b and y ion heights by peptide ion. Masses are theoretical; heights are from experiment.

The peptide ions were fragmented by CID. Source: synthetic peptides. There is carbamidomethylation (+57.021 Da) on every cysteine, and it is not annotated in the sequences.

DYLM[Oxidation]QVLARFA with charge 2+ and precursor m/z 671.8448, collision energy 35
	237.12: 8% y2
	392.18: 2% b3
	393.22: 22% y3
	464.26: 19% y4
	476.26: 2% y8(2+)
	532.80: 8% y9(2+)
	539.22: 12% b4
	553.79: 100% b9(2+)
	577.35: 20% y5
	614.33: 14% y10(2+)
	627.32: 95% b10(2+)
	676.41: 2% y6
	766.34: 10% b6
	804.47: 4% y7
	879.43: 12% b7
	950.47: 16% b8
	951.51: 11% y8
	1064.59: 2% y9
	1106.57: 31% b9

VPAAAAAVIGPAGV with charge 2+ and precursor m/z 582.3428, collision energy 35
	175.11: 2% y2
	246.14: 2% y3
	339.20: 2% b4
	343.20: 14% y4
	400.22: 84% y5
	410.24: 4% b5
	481.28: 11% b6
	513.30: 60% y6
	552.31: 34% b7
	612.37: 24% y7
	651.38: 62% b8
	683.41: 8% y8
	754.45: 5% y9
	764.47: 100% b9
	821.49: 25% b10
	825.48: 1% y10
	896.52: 1% y11
	918.54: 3% b11
	989.58: 16% b12
	1046.60: 10% b13

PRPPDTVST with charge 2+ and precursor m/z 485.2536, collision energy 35
	207.10: 33% y2
	254.16: 48% b2
	282.15: 1% b5(2+)
	306.17: 1% y3
	332.67: 5% b6(2+)
	351.21: 1% b3
	382.21: 24% b7(2+)
	407.21: 8% y4
	425.72: 83% b8(2+)
	436.73: 2% y8(2+)
	448.27: 2% b4
	563.29: 32% b5
	664.34: 16% b6
	716.35: 49% y7
	763.41: 100% b7
	850.44: 11% b8

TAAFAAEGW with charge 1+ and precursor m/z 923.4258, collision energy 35
	391.16: 6% y3
	462.20: 28% y4
	533.24: 51% y5
	662.31: 100% b7
	680.30: 35% y6
	719.34: 93% b8
	751.34: 31% y7
	822.38: 11% y8